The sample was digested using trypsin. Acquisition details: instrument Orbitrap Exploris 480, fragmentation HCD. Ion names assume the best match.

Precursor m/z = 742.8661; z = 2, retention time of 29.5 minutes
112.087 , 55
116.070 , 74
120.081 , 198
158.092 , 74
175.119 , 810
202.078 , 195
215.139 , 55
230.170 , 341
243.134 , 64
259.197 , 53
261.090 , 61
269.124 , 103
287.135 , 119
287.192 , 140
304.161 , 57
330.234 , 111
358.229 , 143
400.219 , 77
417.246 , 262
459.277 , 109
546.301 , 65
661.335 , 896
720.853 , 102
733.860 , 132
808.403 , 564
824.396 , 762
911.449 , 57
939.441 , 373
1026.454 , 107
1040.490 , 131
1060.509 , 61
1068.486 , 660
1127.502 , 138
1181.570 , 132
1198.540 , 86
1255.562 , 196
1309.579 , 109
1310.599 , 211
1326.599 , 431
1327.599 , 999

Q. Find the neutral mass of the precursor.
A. Taking the proton mass 1.00728 off the m/z and then multiplying by 2 gives 1483.718 Da.

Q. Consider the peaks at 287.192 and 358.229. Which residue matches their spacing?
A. Gap 71.037: alanine (A), residue mass 71.037.

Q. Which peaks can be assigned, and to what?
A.
y1	175.119
y2	304.161
y3	417.246
y6	824.396
y8	1026.454
y9	1127.502
y10	1198.540
b1	287.192
b2	358.229
b3	459.277
b5	661.335
b6	808.403
b7	939.441
b8	1068.486
b9	1181.570
y1-NH3	158.092
y2-NH3	287.135
y3-NH3	400.219
a1	259.197
a2	330.234
a7	911.449
a8	1040.490
parent-H2O^2	733.860
EI-CO internal	215.139
EI internal	243.134
ME internal	261.090
immonium R-NH3	112.087
immonium F	120.081
whole tag	230.170

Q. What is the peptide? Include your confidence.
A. [TMT6plex]-GATSDFMEIER (prob. 99%)

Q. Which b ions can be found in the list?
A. b1, b2, b3, b5, b6, b7, b8 and b9.

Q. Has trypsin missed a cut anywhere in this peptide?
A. None were missed.

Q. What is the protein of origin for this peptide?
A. Peptide chain release factor 3 (prfC, A0A411DLG4, Chryseobacterium indologenes), residues 52 to 62 (not unique: other genes encoding it, 1).

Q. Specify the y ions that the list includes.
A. y1, y2, y3, y6, y8, y9 and y10.